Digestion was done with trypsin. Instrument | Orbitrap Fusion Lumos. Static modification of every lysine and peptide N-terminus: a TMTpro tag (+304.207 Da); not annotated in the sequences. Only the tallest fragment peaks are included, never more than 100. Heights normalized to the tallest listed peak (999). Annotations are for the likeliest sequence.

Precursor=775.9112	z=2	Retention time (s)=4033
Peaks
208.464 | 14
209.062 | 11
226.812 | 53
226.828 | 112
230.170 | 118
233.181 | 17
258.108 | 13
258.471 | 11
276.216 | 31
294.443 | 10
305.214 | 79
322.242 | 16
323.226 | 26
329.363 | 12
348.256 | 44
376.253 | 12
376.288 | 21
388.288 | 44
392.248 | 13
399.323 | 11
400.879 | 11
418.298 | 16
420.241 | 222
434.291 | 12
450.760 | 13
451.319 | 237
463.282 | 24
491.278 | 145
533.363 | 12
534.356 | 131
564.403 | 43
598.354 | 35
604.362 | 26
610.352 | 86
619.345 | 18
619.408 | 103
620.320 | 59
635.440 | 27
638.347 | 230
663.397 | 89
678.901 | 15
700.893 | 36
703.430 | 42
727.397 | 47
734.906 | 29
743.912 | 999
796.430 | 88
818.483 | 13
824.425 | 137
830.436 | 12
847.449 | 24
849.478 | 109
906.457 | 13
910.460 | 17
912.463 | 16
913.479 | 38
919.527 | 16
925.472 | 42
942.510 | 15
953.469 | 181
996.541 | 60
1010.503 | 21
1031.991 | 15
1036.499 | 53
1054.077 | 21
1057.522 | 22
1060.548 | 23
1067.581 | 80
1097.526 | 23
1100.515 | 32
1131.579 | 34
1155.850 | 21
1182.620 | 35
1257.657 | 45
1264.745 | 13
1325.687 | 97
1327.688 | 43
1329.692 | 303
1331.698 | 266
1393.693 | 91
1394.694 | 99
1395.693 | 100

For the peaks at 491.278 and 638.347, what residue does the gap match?
The difference is 147.069, which corresponds to phenylalanine (F), residue mass 147.068.

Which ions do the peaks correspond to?
305.214  intact tag
392.248  a1
420.241  b1
434.291  y1-NH3
451.319  y1
463.282  a2
491.278  b2
534.356  y2-CH4SO
598.354  y2
610.352  a3
638.347  b3
663.397  y3-CH4SO
727.397  y3
743.912  precursor-CH4SO 2+
796.430  a4
824.425  b4
849.478  y4-CH4SO
913.479  y4
925.472  a5
953.469  b5
996.541  y5-CH4SO
1036.499  b6-CH4SO
1060.548  y5
1067.581  y6-CH4SO
1131.579  y6

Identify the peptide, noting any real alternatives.
* DAFWEM(ox)K (0.99)